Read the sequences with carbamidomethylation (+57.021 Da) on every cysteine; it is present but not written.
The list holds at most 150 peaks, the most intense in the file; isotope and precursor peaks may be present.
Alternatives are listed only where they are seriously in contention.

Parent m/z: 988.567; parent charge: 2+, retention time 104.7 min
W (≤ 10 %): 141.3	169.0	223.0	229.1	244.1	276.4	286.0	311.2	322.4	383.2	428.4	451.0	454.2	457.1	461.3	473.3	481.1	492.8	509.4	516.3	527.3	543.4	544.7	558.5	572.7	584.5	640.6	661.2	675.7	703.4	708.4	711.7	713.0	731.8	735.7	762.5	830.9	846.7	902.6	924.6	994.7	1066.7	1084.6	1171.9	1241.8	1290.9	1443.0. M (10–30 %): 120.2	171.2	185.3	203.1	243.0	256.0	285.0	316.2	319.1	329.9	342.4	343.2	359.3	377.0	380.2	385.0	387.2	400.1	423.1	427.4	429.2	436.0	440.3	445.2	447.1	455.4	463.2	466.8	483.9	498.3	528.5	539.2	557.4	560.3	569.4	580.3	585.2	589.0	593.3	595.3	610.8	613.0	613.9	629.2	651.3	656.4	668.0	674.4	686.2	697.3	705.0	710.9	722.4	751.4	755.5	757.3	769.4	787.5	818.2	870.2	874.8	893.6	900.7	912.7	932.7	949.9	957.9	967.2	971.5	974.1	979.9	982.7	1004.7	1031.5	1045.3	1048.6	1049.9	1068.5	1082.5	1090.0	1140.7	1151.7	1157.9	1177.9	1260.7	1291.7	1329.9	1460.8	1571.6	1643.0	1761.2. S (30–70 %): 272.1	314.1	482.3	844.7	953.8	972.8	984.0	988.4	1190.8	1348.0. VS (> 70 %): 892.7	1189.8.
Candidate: AMLAELGTPSIPSLLPIPR
How sure: 99%
Molecular formula: C90H154N22O25S | Backbone bonds with an ion: 13 of 18 | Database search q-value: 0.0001 | Neutral mass: 1975.119 Da
Interpreted peaks: 272.1 [y2], 482.3 [y4], 595.3 [y5], 708.4 [y6], 892.7 [y8], 1189.8 [y11], 1290.9 [y12], 1348.0 [y13], 1460.8 [y14], 203.1 [b2], 316.2 [b3], 387.2 [b4], 516.3 [b5], 629.2 [b6], 686.2 [b7], 787.5 [b8], 971.5 [b10], 1084.6 [b11], 1171.9 [y11-H2O], 498.3 [b5-H2O], 769.4 [b8-H2O], 979.9 [prec-H2O²⁺], 893.6 [y8 13C], 1190.8 [y11 13C]

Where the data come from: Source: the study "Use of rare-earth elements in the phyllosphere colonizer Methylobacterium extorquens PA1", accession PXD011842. Sample organism: Methylorubrum extorquens PA1. Experimental condition: strain: PA1; material: bacterial cells. The protease used was trypsin. The instrument was Orbitrap Fusion, and the fragmentation method was HCD. The fragment scans are low resolution (about ±0.5 m/z).